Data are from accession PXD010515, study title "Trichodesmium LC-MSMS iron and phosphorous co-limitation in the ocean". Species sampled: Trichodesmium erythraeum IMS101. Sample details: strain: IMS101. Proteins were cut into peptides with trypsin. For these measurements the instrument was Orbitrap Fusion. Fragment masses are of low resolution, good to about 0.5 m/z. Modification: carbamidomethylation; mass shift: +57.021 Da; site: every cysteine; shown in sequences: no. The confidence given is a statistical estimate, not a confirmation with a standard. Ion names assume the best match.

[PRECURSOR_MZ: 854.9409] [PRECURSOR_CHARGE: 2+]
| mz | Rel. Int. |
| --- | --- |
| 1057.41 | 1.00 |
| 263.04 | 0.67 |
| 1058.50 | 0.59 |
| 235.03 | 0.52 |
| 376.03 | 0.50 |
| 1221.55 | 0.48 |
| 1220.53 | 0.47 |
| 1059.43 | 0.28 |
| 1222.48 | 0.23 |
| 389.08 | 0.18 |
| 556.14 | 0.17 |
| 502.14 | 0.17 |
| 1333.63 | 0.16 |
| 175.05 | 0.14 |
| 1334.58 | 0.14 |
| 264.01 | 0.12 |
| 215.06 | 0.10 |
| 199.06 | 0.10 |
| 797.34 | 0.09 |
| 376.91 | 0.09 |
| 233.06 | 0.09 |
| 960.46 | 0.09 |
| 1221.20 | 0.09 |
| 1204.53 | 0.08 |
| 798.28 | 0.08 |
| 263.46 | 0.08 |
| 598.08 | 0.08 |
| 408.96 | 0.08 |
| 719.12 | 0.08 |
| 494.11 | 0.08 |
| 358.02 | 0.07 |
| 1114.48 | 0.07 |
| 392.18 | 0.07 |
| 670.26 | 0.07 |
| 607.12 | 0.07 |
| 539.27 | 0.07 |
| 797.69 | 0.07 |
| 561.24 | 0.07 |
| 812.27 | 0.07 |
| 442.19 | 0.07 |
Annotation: 175.05 y1+, 235.03 a2+, 263.04 b2+, 358.02 b3-H2O+, 376.03 b3+, 376.91 b3+ 13C, 539.27 y4-NH3+, 556.14 y4+, 797.34 y6+, 797.69 y12++, 960.46 y7+, 1057.41 y8+, 1058.50 y8+ 13C, 1220.53 y9+, 1333.63 y10+, 1334.58 y10+ 13C
Best candidate: DFLIYPYQIYFAR [near certain]
Precursor mass error: +0.7 ppm
Explained intensity: 63%
Backbone bonds with an ion: 9 of 12
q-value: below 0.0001
Protein's organism: Trichodesmium erythraeum